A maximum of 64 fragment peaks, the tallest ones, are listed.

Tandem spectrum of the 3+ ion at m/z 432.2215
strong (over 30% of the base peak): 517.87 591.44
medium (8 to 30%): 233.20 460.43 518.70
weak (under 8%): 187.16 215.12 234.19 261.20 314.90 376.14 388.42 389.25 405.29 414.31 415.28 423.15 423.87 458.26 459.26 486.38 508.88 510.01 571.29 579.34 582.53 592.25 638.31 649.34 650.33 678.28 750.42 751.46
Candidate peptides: {"LFDGTDEEKIK": 0.99}
Calculated mass: 1293.6452 Da
Intensity explained: 76%
Backbone bonds with an ion: 4 of 10
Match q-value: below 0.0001
Measured neutral mass: 1293.643 Da
Order not fixed by the main ion series: G4-D6, E7-K11
Peak identities:
a2	233.20
b2	261.20
a4	405.29
y8^2+	460.43
y9-H2O^2+	508.88
y9^2+	517.87
y10^2+	591.44
b6	649.34
b6 M+1	650.33

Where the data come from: The sample material stems from Magallana gigas. Sample details: material: gill mitochondria; extract: phosphoprotein-enriched mitochondrial proteins. Digested with trypsin. MS2 resolution: low (0.5 m/z tolerance).